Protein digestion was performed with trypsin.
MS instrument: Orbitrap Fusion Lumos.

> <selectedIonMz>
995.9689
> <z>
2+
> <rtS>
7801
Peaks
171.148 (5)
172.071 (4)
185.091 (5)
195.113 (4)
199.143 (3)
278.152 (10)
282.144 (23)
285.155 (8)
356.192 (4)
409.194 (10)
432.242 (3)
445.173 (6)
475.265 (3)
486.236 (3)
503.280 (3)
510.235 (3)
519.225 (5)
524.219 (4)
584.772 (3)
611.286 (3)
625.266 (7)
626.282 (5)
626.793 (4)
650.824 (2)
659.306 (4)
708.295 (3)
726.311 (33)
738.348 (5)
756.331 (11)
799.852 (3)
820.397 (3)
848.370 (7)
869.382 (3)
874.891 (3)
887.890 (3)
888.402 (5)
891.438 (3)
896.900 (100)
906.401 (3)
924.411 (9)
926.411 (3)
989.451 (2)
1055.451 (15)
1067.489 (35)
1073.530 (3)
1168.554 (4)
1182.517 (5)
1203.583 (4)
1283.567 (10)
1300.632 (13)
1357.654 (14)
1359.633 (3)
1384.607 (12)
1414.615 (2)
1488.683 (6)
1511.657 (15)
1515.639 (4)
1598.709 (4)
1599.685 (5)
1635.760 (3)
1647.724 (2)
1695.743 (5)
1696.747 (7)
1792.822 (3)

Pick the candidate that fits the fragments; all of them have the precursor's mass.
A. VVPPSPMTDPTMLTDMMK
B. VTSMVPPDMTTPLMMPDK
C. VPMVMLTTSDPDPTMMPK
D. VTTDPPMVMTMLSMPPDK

A: VVPPSPMTDPTMLTDMMK. In terms of matched b and y ions, the counts are 17 for A, 0 for B, 0 for C and 0 for D.

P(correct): 99%
Ion assignments:
y(2) 278.15
y(3) 409.19
y(4) 524.22
y(5) 625.27
y(6) 738.35
y(7) 869.38
y(9) 1067.49
y(10) 1182.52
y(11) 1283.57
y(12) 1414.62
y(13) 1511.66
y(13)²⁺ 756.33
y(14)²⁺ 799.85
y(15) 1695.74
y(15)²⁺ 848.37
y(16)²⁺ 896.90
b(2) 199.14
y(16)-H2O²⁺ 887.89
a(2) 171.15
PS internal 185.09
PP internal 195.11
PPS internal 282.14
PMTD internal 445.17
PPSPM internal 510.24
PPSPMT internal 611.29
PTMLTD internal 659.31
y(15) M+1 1696.75